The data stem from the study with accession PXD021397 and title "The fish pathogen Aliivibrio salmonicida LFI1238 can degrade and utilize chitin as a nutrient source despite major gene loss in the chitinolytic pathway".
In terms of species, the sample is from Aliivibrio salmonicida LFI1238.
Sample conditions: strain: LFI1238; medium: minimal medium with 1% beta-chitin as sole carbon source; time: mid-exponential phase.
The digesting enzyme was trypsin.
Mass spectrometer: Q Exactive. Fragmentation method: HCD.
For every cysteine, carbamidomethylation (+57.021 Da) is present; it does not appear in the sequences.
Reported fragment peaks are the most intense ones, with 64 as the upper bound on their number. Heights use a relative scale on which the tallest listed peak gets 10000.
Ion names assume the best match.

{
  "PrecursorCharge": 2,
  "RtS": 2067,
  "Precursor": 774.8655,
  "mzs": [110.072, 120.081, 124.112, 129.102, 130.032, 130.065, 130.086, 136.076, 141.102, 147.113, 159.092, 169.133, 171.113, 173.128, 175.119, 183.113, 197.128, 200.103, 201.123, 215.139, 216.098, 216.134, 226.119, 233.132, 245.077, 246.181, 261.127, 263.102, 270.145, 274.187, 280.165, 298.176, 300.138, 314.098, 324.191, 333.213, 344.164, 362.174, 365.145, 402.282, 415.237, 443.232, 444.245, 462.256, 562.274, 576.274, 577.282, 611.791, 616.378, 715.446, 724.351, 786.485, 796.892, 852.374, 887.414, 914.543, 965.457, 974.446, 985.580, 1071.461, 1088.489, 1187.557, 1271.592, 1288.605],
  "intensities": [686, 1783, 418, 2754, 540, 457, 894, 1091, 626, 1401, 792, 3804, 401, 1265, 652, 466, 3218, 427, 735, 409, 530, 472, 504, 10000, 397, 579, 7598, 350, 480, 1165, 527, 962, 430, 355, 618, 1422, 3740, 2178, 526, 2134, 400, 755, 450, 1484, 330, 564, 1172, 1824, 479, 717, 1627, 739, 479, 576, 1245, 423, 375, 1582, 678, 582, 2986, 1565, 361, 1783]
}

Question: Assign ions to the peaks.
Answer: immonium F 120.081, y1-H2O 129.102, y1-NH3 130.086, immonium Y 136.076, y1 147.113, int TV-CO 173.128, int TV-H2O 183.113, b2-CH4SO 197.128, int TV 201.123, int LT 215.139, a2 233.132, int DE 245.077, y2 246.181, b2 261.127, int FD 263.102, b3-CH4SO 298.176, y3 333.213, b3-H2O 344.164, b3 362.174, int NSY 365.145, b4-H2O 443.232, y4-H2O 444.245, y4 462.256, y5 577.282, y6 724.351, y7 887.414, y8 974.446, y9-NH3 1071.461, y9 1088.489, y10 1187.557, y11 1288.605

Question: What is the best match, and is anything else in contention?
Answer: {"M[Oxidation]LTVNSYFDESVK": "99%"}

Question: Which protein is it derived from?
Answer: Pyrimidine/purine nucleoside phosphorylase (ppnP, B6ERS6), residues 1 to 13.